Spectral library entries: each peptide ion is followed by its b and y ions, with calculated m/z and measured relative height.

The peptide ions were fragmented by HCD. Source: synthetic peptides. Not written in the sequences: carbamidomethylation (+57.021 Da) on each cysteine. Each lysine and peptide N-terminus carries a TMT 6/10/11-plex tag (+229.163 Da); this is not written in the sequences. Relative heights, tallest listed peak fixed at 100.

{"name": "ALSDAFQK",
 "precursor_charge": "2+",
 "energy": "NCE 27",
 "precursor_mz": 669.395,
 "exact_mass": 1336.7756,
 "ms2": [[301.207, 57, "b1"], [376.276, 39, "y1"], [414.291, 40, "b2"], [501.323, 15, "b3"], [504.334, 21, "y2"], [616.350, 100, "b4"], [651.403, 20, "y3"], [687.387, 21, "b5"], [722.440, 75, "y4"], [834.456, 13, "b6"], [837.467, 10, "y5"], [924.499, 23, "y6"], [962.514, 12, "b7"], [1037.583, 16, "y7"]]}

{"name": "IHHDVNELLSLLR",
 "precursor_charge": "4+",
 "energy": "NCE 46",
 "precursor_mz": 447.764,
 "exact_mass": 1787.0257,
 "ms2": [[175.119, 23, "y1"], [288.203, 10, "y2"], [309.190, 13, "b3^2"], [343.254, 25, "b1"], [366.703, 100, "b4^2"], [401.287, 7, "y3"], [416.237, 10, "b5^2"], [473.259, 16, "b6^2"], [480.313, 59, "b2"], [488.319, 33, "y4"], [537.780, 4, "b7^2"], [601.403, 13, "y5"], [617.372, 4, "b3"], [732.399, 7, "b4"]]}

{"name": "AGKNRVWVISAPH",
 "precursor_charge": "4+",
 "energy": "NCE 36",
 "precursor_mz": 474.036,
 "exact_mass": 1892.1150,
 "ms2": [[156.077, 50, "y1"], [253.130, 37, "y2"], [301.207, 2, "b1"], [324.167, 2, "y3"], [329.215, 7, "b5^3"], [358.247, 5, "b3^2"], [362.238, 2, "b6^3"], [411.199, 4, "y4"], [415.268, 6, "b4^2"], [424.264, 12, "b7^3"], [457.287, 32, "b8^3"], [493.319, 2, "b5^2"], [494.982, 35, "b9^3"], [523.992, 100, "b10^3"], [542.853, 2, "b6^2"], [547.672, 48, "b11^3"], [623.351, 1, "y6"], [635.893, 5, "b7^2"], [685.427, 11, "b8^2"], [741.969, 6, "b9^2"], [785.485, 16, "b10^2"], [821.004, 2, "b11^2"]]}

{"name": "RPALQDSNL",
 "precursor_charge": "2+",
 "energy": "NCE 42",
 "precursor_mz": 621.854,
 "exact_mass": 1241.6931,
 "ms2": [[132.102, 4, "y1"], [246.145, 4, "y2"], [334.226, 7, "b4^2"], [386.271, 18, "b1"], [398.256, 21, "b5^2"], [455.769, 100, "b6^2"], [499.285, 19, "b7^2"], [554.361, 4, "b3"], [556.307, 16, "b8^2"], [667.445, 7, "b4"], [795.504, 4, "b5"], [857.436, 2, "y8"], [910.531, 18, "b6"], [997.563, 3, "b7"], [1111.606, 3, "b8"]]}

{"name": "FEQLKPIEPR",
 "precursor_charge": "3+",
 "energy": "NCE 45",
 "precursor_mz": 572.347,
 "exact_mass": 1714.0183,
 "ms2": [[175.119, 55, "y1"], [272.172, 100, "y2"], [377.239, 14, "b1"], [401.214, 2, "y3"], [506.281, 25, "b2"], [514.298, 2, "y4"], [552.845, 21, "b5^2"], [601.371, 1, "b6^2"], [611.351, 17, "y5"], [634.340, 33, "b3"], [657.913, 2, "b7^2"], [669.901, 1, "y9^2"], [722.434, 2, "b8^2"], [747.424, 15, "b4"], [968.609, 2, "y6"], [1081.693, 2, "y7"]]}

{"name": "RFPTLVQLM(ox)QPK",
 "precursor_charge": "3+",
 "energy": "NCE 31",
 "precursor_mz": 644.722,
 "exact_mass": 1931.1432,
 "ms2": [[237.168, 8, "y2^2"], [374.715, 4, "y4^2"], [376.276, 21, "y1"], [422.766, 8, "b5^2"], [472.300, 21, "b6^2"], [473.328, 100, "y2"], [536.329, 67, "b7^2"], [592.871, 46, "b8^2"], [601.387, 21, "y3"], [666.389, 33, "b9^2"], [730.418, 33, "b10^2"], [748.422, 21, "y4"], [844.524, 8, "b5"], [861.507, 12, "y5"], [943.593, 12, "b6"], [989.565, 4, "y6"], [1071.651, 12, "b7"], [1184.735, 4, "b8"]]}

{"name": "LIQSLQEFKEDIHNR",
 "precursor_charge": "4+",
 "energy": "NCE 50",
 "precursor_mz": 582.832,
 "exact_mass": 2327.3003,
 "ms2": [[175.119, 17, "y1"], [213.614, 4, "y3^2"], [289.162, 9, "y2"], [343.254, 100, "b1"], [426.221, 10, "y3"], [456.338, 69, "b2"], [539.305, 25, "y4"], [570.820, 1, "y7^2"], [584.397, 41, "b3"], [644.354, 1, "y8^2"], [654.332, 3, "y5"], [671.429, 20, "b4"], [783.374, 2, "y6"], [784.513, 1, "b5"]]}

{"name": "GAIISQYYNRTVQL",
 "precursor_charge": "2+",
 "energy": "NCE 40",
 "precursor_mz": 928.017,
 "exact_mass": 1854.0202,
 "ms2": [[132.102, 2, "y1"], [260.160, 4, "y2"], [287.192, 40, "b1"], [358.229, 100, "b2"], [359.229, 7, "y3"], [471.313, 83, "b3"], [584.397, 37, "b4"], [616.378, 6, "y5"], [671.429, 18, "b5"], [698.383, 6, "b10^2"], [730.421, 3, "y6"], [799.488, 32, "b6"], [893.484, 5, "y7"], [962.551, 16, "b7"], [1056.547, 6, "y8"], [1125.614, 3, "b8"], [1184.606, 3, "y9"], [1239.657, 3, "b9"], [1271.638, 15, "y10"], [1384.722, 8, "y11"], [1497.806, 3, "y12"], [1568.843, 3, "y13"]]}